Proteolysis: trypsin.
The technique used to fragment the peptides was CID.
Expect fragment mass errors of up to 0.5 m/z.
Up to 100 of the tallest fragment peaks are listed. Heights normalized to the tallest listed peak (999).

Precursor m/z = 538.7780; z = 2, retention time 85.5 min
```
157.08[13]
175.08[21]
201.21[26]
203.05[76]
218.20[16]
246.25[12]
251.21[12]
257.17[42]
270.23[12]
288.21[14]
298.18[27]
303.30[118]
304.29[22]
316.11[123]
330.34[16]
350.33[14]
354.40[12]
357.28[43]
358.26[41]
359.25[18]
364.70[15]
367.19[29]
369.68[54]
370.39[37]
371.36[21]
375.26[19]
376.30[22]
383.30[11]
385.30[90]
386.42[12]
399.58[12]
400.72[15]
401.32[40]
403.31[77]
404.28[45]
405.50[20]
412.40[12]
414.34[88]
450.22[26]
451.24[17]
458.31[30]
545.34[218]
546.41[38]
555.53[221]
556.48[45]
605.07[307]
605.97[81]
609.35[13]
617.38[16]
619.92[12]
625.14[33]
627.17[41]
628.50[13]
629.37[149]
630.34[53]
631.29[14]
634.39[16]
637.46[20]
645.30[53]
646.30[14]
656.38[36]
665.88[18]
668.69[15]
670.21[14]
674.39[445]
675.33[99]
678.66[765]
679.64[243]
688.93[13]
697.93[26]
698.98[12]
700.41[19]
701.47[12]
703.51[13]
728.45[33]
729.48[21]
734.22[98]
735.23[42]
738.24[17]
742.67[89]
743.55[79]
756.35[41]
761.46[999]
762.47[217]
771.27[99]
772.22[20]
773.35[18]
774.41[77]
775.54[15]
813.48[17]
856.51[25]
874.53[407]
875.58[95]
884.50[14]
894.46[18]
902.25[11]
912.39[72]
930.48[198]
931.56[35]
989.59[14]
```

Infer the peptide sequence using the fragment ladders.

Given a precursor m/z of 538.7780 and a charge of 2+, the neutral mass equals 1075.541 Da.

y fragments, read from the C-terminus, starting with one water and one proton (19.018):
y? 303.30: +284.28 = tentatively F + H, or H + M(+15.99), or K/Q + R, order unknown
y? 545.34: +242.04 = tentatively E + L/I, or K/Q + N, order unknown
y? 674.39: +129.05 = E
y? 761.46: +87.07 = S
y? 874.53: +113.07 = L/I
Taking the last y ion from MH+ leaves 202.02 = tentatively A + M, or D + S, or T + T, order unknown

b series, reading in from the N-terminus, initial value a proton (1.007):
b2 203.05: +202.04 = tentatively A + M, or D + S, or T + T, order unknown
b3 316.11: +113.06 = L/I
b4 403.31: +87.20 = S
b6 645.30: +241.99 = tentatively E + L/I, or K/Q + N, order unknown
b7 774.41: +129.11 = E
b? 930.48: +156.07 = tentatively R, or G + V, order unknown
Interval from the last b ion to the full peptide (MH+ less H2O): 128.06 = K/Q

b 645.30 plus y 545.34 differs from the neutral mass plus two protons by 113.08 = L/I

So far the sequence reads <gap 202.04>LSELE<gap 156.07>(K/Q), with masses in place of the unread parts. I and L are not distinguished.

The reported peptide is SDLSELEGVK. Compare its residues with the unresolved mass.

- SD: calculated 202.059, observed 202.04
- GV: calculated 156.090, observed 156.07
Its calculated mass is 1075.540 Da, and the precursor gives 1075.541.

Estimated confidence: firm
Peak labels:
m/z 175.08: a2
m/z 203.05: b2
m/z 298.18: b3-H2O
m/z 303.30: y3
m/z 316.11: b3
m/z 385.30: b4-H2O
m/z 386.42: b4-H2O M+1
m/z 403.31: b4
m/z 414.34: y4-H2O
m/z 545.34: y5
m/z 546.41: y5 M+1
m/z 645.30: b6
m/z 646.30: b6 M+1
m/z 656.38: y6-H2O
m/z 674.39: y6
m/z 675.33: y6 M+1
m/z 756.35: b7-H2O
m/z 761.46: y7
m/z 762.47: y7 M+1
m/z 774.41: b7
m/z 775.54: b7 M+1
m/z 856.51: y8-H2O
m/z 874.53: y8
m/z 875.58: y8 M+1
m/z 912.39: b9-H2O
m/z 930.48: b9
m/z 931.56: b9 M+1